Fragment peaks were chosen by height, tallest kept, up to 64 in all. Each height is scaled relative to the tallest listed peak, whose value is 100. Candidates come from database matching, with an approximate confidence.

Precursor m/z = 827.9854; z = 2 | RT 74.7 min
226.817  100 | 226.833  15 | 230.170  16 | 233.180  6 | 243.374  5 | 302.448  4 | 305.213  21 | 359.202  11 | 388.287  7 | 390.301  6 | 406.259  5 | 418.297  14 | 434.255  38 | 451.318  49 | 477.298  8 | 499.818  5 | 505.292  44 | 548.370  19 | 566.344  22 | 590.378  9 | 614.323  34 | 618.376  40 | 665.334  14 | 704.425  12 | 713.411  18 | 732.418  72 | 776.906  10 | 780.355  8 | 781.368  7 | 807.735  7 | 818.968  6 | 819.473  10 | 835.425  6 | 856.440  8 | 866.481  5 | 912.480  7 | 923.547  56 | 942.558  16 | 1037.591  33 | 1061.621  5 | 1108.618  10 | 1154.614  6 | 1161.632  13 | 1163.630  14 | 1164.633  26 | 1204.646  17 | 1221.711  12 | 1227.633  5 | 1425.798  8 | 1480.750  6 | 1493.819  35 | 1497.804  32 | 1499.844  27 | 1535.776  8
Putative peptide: (tmtpro)-EAINPLFDK(tmtpro) 99%
Mods: a TMTpro tag on the N-terminus and a TMTpro tag on K9
Precursor mass error: -1.5 ppm
Matched intensity: 48%
Cleavages seen: 7 of 8
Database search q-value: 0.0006
Organism: Bdellovibrio bacteriovorus
Peak identities: y1+ +K(tmtpro) 451.318, y2+ +D 566.344, y3+ +F 713.411, y5+ +PL 923.547, y6+ +N 1037.591, y8+ +AI 1221.711, b1+ +(tmtpro)-E 434.255, b2+ +A 505.292, b3+ +I 618.376, b4+ +N 732.418, b6+ +PL 942.558, b8+ +FD 1204.646, a1+ 406.259, a2+ 477.298, a3+ 590.378, a4+ 704.425, parent-NH3++ 819.473, whole tag 305.213

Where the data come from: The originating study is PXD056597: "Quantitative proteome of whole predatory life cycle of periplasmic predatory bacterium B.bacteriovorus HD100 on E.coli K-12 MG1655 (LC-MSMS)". The material is from Bdellovibrio bacteriovorus HD100. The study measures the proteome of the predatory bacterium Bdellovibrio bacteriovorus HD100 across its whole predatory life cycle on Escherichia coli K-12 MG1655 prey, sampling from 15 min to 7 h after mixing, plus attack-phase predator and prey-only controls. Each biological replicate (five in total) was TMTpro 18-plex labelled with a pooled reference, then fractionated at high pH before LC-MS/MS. Conditions of this sample: strain: HD100 and K-12 MG1655; material: cell pellet; genotype: wild type; medium: Ca/HEPES buffer. Proteolysis: trypsin. Data were collected on Orbitrap Fusion Lumos.